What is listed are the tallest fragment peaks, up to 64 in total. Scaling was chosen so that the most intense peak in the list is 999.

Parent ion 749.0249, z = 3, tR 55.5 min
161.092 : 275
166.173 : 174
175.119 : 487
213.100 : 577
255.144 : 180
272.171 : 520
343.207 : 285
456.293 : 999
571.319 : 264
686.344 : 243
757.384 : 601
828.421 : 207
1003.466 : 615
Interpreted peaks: y4 456.293, b9 1003.466, y7 757.384, y2 272.171, y1 175.119, y3 343.207, a2 161.092, y5 571.319, y6 686.344, y8 828.421, y2-NH3 255.144
Suggested sequence: TSTVVRDEDVEDAAADDIAPR
Confidence in the match: 0.90
Modified residues: none
Formula: C91H149N27O39
Theoretical neutral mass: 2244.0506 Da
Error: +1.0 ppm
Backbone bonds with an ion: 9 of 20
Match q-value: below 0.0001

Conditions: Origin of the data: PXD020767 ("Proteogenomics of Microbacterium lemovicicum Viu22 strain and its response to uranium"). Taxonomy: Microbacterium sp. LEw-1055. Conditions of this sample: strain: Viu22. Proteolysis: trypsin. Spectrometer: Q Exactive HF.